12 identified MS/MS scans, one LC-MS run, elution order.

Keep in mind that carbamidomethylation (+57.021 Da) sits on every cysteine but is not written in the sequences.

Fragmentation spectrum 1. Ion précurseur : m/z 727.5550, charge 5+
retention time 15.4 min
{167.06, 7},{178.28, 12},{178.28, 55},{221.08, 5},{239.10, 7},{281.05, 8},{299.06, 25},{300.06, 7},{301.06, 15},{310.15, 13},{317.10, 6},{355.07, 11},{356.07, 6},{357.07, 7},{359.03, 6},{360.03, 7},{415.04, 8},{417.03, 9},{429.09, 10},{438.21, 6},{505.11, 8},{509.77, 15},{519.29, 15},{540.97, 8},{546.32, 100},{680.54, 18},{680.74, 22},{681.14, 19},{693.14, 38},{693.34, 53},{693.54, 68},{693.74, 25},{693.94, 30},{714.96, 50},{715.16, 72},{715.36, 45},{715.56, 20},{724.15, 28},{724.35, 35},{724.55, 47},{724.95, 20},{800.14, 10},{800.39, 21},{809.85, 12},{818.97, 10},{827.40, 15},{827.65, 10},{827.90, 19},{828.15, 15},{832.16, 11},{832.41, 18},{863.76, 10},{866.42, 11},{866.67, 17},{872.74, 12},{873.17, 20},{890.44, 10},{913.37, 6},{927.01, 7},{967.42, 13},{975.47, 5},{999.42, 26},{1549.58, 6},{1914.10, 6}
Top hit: TAHQCIQAHAHM(ox)SEYTDVRLIHKENQPFQK (0.90)
Residues whose order the peaks leave open: T1-A2, C5-E14, T16-D17, V18-H22, E24-Q26, P27-K30
Identified fragments:
546.32: y13^3
693.54: y28^5 2nd isotope
693.34: y28^5 isotope
724.55: precursor-17^5 2nd isotope
693.14: y28^5
724.35: precursor-17^5 isotope
724.15: precursor-17^5
999.42: b17^2
693.74: y28^5 3rd isotope
509.77: y8^2
519.29: y4
310.15: b3
872.74: b22^3
809.85: b14^2
818.97: y13^2
890.44: y7
927.01: y15^2
438.21: b4

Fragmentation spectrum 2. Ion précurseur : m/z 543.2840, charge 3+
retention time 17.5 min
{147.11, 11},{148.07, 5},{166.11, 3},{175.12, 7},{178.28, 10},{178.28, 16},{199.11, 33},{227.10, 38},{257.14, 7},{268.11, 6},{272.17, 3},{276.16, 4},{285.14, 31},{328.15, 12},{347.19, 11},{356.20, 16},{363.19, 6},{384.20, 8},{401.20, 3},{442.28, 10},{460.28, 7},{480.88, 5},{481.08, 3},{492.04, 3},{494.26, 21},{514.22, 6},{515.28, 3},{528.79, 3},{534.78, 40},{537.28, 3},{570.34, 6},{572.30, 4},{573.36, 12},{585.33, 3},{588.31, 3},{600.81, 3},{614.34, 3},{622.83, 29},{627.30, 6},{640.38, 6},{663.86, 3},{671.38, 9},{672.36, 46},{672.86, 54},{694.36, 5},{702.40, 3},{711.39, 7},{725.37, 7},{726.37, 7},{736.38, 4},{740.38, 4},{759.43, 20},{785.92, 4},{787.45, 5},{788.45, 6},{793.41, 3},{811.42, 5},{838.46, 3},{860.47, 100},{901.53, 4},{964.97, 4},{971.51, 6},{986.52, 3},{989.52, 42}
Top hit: FHVTSMTLPPGERR (0.99)
Residues whose order the peaks leave open: M6-L8, P10-E12
Identified fragments:
672.86: y12^2 isotope
672.36: y12^2
285.14: b2
622.83: y11^2
494.26: y13^3
356.20: y6^2
347.19: y6-18^2
384.20: b3
175.12: y1
711.39: y6
257.14: a2
694.36: y6-17
572.30: y10^2
614.34: y5
537.28: precursor-18^3
166.11: y2^2
528.79: y9^2

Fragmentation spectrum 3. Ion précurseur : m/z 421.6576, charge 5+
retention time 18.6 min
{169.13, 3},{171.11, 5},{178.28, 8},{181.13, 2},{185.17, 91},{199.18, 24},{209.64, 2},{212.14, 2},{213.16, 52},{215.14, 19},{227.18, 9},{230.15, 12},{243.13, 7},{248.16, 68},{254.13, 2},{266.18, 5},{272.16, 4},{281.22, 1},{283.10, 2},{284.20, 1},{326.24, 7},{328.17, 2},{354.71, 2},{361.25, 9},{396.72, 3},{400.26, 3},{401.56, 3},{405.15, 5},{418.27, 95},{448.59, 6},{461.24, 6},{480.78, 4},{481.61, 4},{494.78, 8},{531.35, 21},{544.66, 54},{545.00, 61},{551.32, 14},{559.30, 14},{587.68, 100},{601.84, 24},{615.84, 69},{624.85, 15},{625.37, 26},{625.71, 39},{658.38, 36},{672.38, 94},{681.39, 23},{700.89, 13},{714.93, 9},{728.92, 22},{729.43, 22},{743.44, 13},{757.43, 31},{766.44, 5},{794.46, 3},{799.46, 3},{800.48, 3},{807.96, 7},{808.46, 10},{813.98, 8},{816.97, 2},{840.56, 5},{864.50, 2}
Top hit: VLLEGNRPATGRPVLLGITK (0.90)
Residues whose order the peaks leave open: V1-L2, E4-R12, V14-L15, T19-K20
Identified fragments:
418.27: y4
672.38: b13-18^2
185.17: a2
248.16: y2
213.16: b2
199.18: internal LL-28
681.39: b13^2
531.35: y5
215.14: internal IT
230.15: y2-18
361.25: y3
227.18: internal LL
243.13: internal LE
326.24: b3
840.56: y8
171.11: internal LG
266.18: y5^2
272.16: internal GIT
400.26: y4-18
209.64: y4^2
181.13: y3^2
328.17: internal GNR
284.20: internal LLG

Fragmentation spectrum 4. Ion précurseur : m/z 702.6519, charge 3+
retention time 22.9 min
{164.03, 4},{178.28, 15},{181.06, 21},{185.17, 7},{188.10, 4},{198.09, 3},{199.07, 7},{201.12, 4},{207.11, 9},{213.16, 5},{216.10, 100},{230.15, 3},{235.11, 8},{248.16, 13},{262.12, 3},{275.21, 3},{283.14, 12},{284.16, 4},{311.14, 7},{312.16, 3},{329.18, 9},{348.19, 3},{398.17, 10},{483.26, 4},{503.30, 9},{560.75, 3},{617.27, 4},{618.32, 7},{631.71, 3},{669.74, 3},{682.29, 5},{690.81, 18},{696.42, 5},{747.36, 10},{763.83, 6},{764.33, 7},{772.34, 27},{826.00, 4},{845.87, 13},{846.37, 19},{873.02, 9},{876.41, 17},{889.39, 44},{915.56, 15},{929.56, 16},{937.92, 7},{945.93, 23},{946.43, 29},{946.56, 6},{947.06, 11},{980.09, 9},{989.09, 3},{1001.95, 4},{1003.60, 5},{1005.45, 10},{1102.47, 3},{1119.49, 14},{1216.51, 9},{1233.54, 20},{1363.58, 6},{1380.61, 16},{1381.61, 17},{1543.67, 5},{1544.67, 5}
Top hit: SQISFYFNNEEEDNNKK (0.99)
Residues whose order the peaks leave open: S1-Q2
Identified fragments:
216.10: b2
889.39: y14^2
946.43: y15^2 isotope
772.34: y12^2
945.93: y15^2
1233.54: y10
846.37: y13^2 isotope
690.81: y11^2
876.41: y7
1381.61: y11 isotope
1380.61: y11
1119.49: y9
845.87: y13^2
283.14: internal FY-28
1005.45: y8
398.17: internal SFY
747.36: y6
329.18: b3
503.30: y4
1216.51: y10-17
207.11: internal SF-28
235.11: internal SF
311.14: internal FY
199.07: b2-17
764.33: y12-17^2 isotope
618.32: y5
763.83: y12-17^2
1363.58: y11-17
682.29: y11-17^2
1544.67: y12 isotope
1543.67: y12
201.12: internal IS
188.10: a2
617.27: y10^2
312.16: b3-17
348.19: internal ISF
1102.47: y9-17
198.09: b2-18
262.12: internal FN
275.21: y2

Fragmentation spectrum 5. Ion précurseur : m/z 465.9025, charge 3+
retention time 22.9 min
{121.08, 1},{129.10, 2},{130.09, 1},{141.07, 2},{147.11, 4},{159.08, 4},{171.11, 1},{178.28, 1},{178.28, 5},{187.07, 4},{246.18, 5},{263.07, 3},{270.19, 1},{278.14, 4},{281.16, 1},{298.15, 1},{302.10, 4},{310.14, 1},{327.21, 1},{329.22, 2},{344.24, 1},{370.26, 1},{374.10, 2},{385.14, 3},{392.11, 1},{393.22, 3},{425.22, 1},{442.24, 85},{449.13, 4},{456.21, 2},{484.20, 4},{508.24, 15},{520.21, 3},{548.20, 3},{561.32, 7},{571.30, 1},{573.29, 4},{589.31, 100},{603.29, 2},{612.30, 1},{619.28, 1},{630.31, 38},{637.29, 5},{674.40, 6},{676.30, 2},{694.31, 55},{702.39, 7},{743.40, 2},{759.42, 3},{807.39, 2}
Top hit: RLGDFLGEDM(ox)VK (0.99)
Residues whose order the peaks leave open: R1-L2
Identified fragments:
589.31: b5
442.24: b4
694.31: y6
630.31: y6-64
508.24: y4
561.32: a5
702.39: b6
674.40: a6
637.29: y5
246.18: y2
302.10: internal GED
187.07: internal GE
147.11: y1
449.13: internal GEDM(ox)
159.08: internal GE-28
573.29: y5-64
759.42: b7
393.22: y3
263.07: internal DM(ox)
329.22: y3-64
676.30: y6-18
807.39: y7
743.40: y7-64
129.10: y1-18
374.10: internal EDM(ox)-18
425.22: b4-17
327.21: b3
310.14: y5-18^2
571.30: b5-18
270.19: b2
392.11: internal EDM(ox)
619.28: y5-18
130.09: y1-17
171.11: internal LG

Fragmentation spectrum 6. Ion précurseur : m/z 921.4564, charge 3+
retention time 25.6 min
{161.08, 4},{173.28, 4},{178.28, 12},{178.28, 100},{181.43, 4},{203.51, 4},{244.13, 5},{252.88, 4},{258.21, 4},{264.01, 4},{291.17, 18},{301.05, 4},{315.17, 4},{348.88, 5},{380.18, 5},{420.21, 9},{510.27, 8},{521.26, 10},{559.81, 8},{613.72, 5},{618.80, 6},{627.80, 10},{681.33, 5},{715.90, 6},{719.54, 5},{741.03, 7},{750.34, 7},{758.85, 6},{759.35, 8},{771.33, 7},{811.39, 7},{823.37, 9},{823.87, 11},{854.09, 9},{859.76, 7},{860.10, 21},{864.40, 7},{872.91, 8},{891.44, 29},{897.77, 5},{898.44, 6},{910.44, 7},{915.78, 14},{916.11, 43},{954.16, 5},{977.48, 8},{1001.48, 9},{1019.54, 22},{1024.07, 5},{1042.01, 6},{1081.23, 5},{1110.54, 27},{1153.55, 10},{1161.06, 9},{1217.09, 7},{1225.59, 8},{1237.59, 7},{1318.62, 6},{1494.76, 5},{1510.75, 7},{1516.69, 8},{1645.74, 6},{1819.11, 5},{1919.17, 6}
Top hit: ADKQTHETELTFDQVKEQLTESGK (0.90)
Residues whose order the peaks leave open: D2-K3, Q4-H6, E7-L10, F12-D13, E17-L19, S22-K24
Identified fragments:
916.11: precursor-17^3 isotope
891.44: y8
1019.54: y9
291.17: y3
915.78: precursor-17^3
521.26: y5
627.80: b11^2
1153.55: b10
420.21: y4
510.27: y9^2
559.81: y10^2
759.35: b13^2 isotope
1516.69: b13
750.34: b13-17^2
758.85: b13^2
618.80: b11-18^2
681.33: b6
897.77: y23^3
315.17: b3

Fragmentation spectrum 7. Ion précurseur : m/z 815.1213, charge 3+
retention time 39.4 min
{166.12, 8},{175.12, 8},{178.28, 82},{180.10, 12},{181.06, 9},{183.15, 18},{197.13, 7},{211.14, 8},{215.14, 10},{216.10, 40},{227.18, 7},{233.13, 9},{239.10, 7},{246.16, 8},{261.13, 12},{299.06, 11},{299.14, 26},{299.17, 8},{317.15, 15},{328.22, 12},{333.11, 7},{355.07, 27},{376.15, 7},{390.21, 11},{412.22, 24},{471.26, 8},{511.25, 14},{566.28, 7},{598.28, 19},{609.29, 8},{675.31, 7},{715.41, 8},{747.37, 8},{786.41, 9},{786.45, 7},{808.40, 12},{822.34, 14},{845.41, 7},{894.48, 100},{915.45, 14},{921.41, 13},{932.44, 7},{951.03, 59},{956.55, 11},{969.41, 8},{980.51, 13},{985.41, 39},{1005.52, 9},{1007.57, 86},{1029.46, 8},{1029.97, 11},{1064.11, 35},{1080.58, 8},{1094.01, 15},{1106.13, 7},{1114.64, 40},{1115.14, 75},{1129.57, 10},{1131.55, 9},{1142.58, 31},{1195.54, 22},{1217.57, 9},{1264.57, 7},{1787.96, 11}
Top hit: SQTIILPIYGRPVPFHINSYK (0.90)
Residues whose order the peaks leave open: S1-Q2, P7-V13, P14-I17, N18-K21
Identified fragments:
894.48: y15^2
1007.57: y17^2
1115.14: y19^2 isotope
951.03: y16^2
1114.64: y19^2
216.10: b2
1064.11: y18^2
299.14: b3-18
412.22: b4-18
317.15: b3
511.25: y4
328.22: internal TII
1787.96: y15
1005.52: y8
1106.13: y19-17^2

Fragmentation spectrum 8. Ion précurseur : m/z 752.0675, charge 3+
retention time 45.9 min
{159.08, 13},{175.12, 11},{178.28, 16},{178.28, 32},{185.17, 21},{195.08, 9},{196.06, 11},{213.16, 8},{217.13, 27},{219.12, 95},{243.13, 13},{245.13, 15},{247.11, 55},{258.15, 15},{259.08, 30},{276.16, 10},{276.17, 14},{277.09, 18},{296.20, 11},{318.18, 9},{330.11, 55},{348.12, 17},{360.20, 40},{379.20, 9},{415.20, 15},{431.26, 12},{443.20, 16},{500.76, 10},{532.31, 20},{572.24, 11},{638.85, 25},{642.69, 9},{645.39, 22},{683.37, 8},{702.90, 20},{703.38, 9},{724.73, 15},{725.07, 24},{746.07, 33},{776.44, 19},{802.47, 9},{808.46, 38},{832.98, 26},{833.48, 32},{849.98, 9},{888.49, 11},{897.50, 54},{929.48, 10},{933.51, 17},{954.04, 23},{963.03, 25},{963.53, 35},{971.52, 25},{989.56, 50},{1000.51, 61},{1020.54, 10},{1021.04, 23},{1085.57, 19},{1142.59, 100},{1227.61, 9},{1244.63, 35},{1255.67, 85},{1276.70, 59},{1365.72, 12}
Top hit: EM(ox)ALELFKPFIM(ox)KELVQR (0.90)
Residues whose order the peaks leave open: E1-M2, P9-Q17
Identified fragments:
1276.70: y10
330.11: b3-18
897.50: y14^2
989.56: y16^2
746.07: precursor-18^3
833.48: y13^2 isotope
259.08: b2-18
832.98: y13^2
638.85: y10^2
954.04: y15^2
702.90: y11^2
776.44: y12^2
277.09: b2
348.12: b3
443.20: b4-18
888.49: y14-18^2
572.24: b5-18
175.12: y1

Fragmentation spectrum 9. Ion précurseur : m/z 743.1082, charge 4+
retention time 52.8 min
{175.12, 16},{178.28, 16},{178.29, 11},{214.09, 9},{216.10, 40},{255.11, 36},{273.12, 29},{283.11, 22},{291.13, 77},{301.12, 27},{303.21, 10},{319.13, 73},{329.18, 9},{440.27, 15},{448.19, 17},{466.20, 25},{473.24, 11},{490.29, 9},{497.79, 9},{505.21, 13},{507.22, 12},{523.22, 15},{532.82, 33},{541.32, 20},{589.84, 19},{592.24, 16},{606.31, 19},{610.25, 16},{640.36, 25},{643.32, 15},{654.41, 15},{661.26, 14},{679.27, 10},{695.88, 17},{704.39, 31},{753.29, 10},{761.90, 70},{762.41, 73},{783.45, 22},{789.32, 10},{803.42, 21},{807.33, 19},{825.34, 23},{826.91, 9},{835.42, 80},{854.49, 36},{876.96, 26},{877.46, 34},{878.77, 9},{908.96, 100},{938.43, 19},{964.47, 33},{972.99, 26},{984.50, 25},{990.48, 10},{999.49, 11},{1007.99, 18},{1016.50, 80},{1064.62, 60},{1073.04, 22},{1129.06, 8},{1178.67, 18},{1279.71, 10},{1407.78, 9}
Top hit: EFFESSQLSQFM(ox)DQANPLAELTHKR (0.90)
Residues whose order the peaks leave open: E1-A15, P17-L18
Identified fragments:
1064.62: y9
854.49: y7
532.82: y9^2
783.45: y6
541.32: y4
589.84: y10^2
1178.67: y10
175.12: y1
654.41: y5
440.27: y3
303.21: y2
990.48: precursor^3

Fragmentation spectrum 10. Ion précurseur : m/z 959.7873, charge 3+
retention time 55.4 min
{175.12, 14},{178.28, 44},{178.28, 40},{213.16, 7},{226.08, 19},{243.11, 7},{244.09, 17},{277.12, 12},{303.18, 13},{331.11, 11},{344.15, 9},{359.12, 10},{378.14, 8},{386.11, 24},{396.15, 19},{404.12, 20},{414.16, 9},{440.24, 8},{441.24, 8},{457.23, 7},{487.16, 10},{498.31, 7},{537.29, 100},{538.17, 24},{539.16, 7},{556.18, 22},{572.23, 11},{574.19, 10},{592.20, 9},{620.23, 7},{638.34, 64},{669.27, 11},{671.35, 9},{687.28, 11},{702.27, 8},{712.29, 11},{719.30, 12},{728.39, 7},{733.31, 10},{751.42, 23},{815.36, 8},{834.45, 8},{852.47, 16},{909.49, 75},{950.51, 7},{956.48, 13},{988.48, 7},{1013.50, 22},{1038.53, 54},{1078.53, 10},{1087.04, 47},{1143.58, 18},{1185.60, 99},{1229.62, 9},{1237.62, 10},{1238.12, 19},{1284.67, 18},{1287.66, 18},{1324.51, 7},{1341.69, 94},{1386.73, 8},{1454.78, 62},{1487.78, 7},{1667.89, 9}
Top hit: ENCTSIFNDENVLGVFEGTITPHQR (0.99)
Residues whose order the peaks leave open: E1-N2, T4-S5, D9-E10
Identified fragments:
537.29: y4
1185.60: y10
1341.69: y12
909.49: y8
638.34: y5
1454.78: y13
1038.53: y9
1087.04: y19^2
386.11: b3-18
751.42: y6
1013.50: y18^2
404.12: b3
226.08: b2-18
1238.12: y22^2 isotope
1284.67: y11
1143.58: y20^2
244.09: b2
852.47: y7
175.12: y1
303.18: y2
956.48: y17^2
277.12: internal FE
687.28: b6-18
1078.53: y19-17^2
487.16: b4-18
574.19: b5-18
1237.62: y22^2
359.12: internal NDE
1667.89: y15
671.35: y12^2
592.20: b5
834.45: y15^2
440.24: y3
1324.51: b11
213.16: internal VL

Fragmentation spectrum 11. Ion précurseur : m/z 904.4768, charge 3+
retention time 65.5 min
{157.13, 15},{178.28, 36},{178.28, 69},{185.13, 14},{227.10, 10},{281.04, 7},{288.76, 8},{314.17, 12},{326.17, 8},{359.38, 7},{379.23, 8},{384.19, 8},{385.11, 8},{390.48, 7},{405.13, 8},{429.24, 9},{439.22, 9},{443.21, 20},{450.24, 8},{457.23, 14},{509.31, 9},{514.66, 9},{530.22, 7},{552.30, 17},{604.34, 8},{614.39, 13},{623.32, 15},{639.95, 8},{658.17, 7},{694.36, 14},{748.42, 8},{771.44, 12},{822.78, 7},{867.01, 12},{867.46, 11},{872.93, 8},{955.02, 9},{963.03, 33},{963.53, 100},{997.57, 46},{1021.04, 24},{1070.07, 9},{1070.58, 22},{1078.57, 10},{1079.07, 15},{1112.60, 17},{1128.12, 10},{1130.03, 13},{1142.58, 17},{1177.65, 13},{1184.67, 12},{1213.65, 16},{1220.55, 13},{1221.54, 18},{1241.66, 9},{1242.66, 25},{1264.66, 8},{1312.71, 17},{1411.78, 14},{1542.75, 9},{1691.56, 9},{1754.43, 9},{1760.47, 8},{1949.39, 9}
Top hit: ALEEIIYFASYVVTDPANTPLEKK (0.90)
Residues whose order the peaks leave open: A1-L2, I6-Y11, P16-T19, P20-K24
Identified fragments:
997.57: y9
443.21: b4
1112.60: y10
1312.71: y12
1213.65: y11
1079.07: y19^2 isotope
157.13: a2
1411.78: y13
185.13: b2
614.39: y5
314.17: b3
1078.57: y19^2
384.19: internal PANT

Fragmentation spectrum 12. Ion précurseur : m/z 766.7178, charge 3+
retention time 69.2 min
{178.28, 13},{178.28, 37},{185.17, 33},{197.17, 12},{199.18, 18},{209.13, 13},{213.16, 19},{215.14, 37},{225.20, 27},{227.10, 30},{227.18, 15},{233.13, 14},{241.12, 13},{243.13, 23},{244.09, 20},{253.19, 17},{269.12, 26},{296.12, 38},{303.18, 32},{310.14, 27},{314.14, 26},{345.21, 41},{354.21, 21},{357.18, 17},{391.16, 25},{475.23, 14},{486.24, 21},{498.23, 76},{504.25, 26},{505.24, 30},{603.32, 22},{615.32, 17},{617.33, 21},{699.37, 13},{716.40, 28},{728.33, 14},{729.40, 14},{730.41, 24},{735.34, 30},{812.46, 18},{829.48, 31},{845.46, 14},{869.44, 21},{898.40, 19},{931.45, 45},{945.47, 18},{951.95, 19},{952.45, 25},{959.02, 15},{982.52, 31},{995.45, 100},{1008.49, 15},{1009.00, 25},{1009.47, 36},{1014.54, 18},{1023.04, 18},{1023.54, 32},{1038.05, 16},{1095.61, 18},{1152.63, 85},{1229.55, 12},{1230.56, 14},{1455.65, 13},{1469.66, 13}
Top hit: LIFNEILPESFPYM(ox)NEPTK (0.99)
Residues whose order the peaks leave open: F3-E5, P8-E9, S10-F11, M14-E16, P17-K19
Identified fragments:
995.45: y8
498.23: y8^2
931.45: y8-64
345.21: y3
296.12: internal PES-18
735.34: y6
504.25: internal IFNE
314.14: internal PES
391.16: internal FNE
730.41: b6
617.33: b5
898.40: y7
199.18: a2
357.18: internal NEI
227.18: b2
728.33: y12^2
1230.56: y10 isotope
1455.65: y12
1229.55: y10

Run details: Sample details: organism: Bacillus subtilis; material: purified RNA polymerase complex; genotype: RNAP from helD and rpoE (delta) deletion strain; treatment: HelD added; extract: SEC-enriched crosslinked peptides; fraction: SEC fraction 6. Enzyme: trypsin. Spectra were acquired on Orbitrap Fusion Lumos.